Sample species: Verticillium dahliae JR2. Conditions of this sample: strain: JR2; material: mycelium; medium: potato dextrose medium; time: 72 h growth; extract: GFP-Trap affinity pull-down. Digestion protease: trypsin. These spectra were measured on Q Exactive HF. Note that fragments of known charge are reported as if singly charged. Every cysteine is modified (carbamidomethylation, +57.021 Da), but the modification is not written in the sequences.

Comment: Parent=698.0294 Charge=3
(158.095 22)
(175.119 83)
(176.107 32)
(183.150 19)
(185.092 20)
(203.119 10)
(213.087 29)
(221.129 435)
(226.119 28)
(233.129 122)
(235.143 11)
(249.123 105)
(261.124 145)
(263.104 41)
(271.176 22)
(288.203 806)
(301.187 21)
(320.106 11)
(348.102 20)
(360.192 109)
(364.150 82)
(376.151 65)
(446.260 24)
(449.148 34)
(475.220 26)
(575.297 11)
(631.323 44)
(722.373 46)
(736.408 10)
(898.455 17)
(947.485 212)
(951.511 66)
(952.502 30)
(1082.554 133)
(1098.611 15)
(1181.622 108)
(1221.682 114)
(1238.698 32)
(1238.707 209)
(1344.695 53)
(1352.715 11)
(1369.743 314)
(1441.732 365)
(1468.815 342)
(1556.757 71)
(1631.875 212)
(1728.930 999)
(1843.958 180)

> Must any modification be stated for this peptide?
No, nothing to report.

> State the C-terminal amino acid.
Arginine (R)

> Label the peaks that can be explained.
175.12  y1
288.20  y2
631.32  y5
1238.71  y10
1369.74  y11
1468.82  y12
1631.88  y13
1728.93  y14
1843.96  y15
249.12  b2
364.15  b3
158.10  y1-NH3
271.18  y2-NH3
898.46  y7-NH3
1221.68  y10-NH3
1352.72  y11-NH3
722.37  b12-H2O^2+
221.13  a2
185.09  internal DP-CO
213.09  internal DP
233.13  internal PY-CO
261.12  internal PY
263.10  internal FD
360.19  internal PYV
376.15  internal DPY
475.22  internal DPYV

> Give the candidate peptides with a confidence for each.
TFDPYVMPLLQRPMDLR
How sure: 99%

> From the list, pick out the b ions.
b2 and b3.

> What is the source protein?
ABM domain-containing protein (BJF96_g5016, A0AA44WHE9), residues 76 to 92 (other genes whose proteins hold it: 1).